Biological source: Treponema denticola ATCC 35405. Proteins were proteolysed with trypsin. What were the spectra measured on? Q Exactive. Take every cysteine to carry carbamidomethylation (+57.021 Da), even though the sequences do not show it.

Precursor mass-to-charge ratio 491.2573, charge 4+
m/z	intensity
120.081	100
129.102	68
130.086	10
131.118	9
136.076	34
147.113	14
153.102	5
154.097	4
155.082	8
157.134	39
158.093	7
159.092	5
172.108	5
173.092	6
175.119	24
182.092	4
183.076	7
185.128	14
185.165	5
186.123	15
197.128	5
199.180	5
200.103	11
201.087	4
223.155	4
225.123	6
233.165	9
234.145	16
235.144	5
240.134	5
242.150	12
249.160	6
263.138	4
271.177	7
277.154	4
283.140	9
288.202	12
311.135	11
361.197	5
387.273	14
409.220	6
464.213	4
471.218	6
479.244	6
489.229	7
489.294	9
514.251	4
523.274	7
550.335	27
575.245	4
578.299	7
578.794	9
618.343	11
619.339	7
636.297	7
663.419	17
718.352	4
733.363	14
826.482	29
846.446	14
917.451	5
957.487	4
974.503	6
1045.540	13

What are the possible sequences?
1. KTDGSFAEDGKYIYVLR (0.90)

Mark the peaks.
120.081: immonium F, 136.076: immonium Y, 158.093: y(1)-NH3, 173.092: b(3)++, 175.119: y(1), 183.076: int AE-H2O, 186.123: int GK, 201.087: int AE, 235.144: int YV-CO, 249.160: int YI-CO, 263.138: int YV, 271.177: y(2)-NH3, 277.154: int YI, 288.202: y(2), 387.273: y(3), 464.213: int DGKY, 471.218: b(5)-H2O, 489.229: b(5), 550.335: y(4), 578.299: y(15)+++, 619.339: y(10)-H2O++, 636.297: b(6), 663.419: y(5), 826.482: y(6), 917.451: y(16)++
Likely interfering peptide: ALIQAQLDEWRK (3+, m/z 490.94): 147.113: y(1), 185.128: b(2), 489.294: y(3), 733.363: y(5), 846.446: y(6), 974.503: y(7), 1045.540: y(8)